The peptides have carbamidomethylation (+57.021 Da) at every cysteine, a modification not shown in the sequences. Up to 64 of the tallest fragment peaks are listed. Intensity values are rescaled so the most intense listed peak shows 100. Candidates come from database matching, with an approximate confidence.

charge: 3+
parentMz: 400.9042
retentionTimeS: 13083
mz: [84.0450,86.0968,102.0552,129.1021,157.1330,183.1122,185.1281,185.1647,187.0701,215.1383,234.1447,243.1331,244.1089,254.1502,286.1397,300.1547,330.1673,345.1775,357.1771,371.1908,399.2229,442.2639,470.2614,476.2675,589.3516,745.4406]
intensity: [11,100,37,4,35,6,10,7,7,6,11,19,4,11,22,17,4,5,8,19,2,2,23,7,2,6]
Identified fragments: 234.14: y2, 476.27: y4, 589.35: y5, 745.44: y7, 244.11: b2, 129.10: y1-H2O, 345.18: y3-H2O, 84.05: imm E-H2O, 86.10: imm L/I, 102.06: imm E
Proposed sequence: GWVIGVLLESK, very strong
Modifications: none
Chemical formula: C57H93N13O15
Calculated monoisotopic mass: 1199.6914 Da
Precursor error: -0.5 ppm
Matched intensity: 49%
Bonds covered: 5 of 10
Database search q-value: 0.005
Source protein: Tetratricopeptide repeat protein (PP_1787, Q88LY9)
Location: 146-156
Observed mass: 1199.691 Da
Order taken from the database: G1-W2, V3-I4, G5-V6, L8-E9, S10-K11

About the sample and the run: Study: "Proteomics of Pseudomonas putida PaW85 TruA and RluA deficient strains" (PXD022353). Species of origin: Pseudomonas putida KT2440. Experimental condition: strain: PaW85 (KT2440 isogenic); material: whole cells; genotype: rluA deletion; medium: M9 glucose + casamino acids; time: mid-log phase. Proteolytic enzyme: trypsin. Instrument of acquisition: LTQ Orbitrap XL.